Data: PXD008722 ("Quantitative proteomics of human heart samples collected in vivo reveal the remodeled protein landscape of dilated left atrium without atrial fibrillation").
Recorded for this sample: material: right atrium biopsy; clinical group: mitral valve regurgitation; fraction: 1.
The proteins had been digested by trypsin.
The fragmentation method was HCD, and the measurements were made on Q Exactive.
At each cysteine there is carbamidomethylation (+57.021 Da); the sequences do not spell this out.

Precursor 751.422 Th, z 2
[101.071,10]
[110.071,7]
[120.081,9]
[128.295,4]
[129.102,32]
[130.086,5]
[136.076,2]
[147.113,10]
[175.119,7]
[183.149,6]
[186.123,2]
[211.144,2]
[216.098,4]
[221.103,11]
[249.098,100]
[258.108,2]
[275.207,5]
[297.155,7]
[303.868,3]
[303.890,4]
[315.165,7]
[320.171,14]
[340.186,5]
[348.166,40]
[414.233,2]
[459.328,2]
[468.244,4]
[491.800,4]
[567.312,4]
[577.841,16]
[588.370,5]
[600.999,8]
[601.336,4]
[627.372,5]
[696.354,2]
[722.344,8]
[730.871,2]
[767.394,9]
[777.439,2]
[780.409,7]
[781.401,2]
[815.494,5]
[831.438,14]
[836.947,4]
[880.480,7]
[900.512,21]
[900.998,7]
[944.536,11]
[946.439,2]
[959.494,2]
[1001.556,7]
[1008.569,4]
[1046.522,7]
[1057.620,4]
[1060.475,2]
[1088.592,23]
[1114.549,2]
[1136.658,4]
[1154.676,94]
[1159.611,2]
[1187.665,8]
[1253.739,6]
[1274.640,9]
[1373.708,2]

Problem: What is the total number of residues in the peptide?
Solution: Number of residues: 13.

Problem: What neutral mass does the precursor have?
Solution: The value is 1500.829 Da, the product of (m/z − 1.00728) and 2.

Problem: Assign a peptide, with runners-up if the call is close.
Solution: {"[-17.0265]-QHVPLEQVEALKK": 0.99}

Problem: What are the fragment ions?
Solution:
101.071: immonium Q
110.071: immonium H
129.102: y1-18
130.086: y1-17
147.113: y1
183.149: int. PL-28
211.144: int. PL
221.103: a2
249.098: b2
258.108: int. EQ
275.207: y2
320.171: a3
340.186: int. PLE
348.166: b3
459.328: y4
468.244: int. PLEQ
567.312: int. PLEQV
577.841: y10^2+
588.370: y5
627.372: y11^2+
696.354: int. PLEQVE
815.494: y7
944.536: y8
1057.620: y9
1114.549: b10
1136.658: y10-18
1154.676: y10
1253.739: y11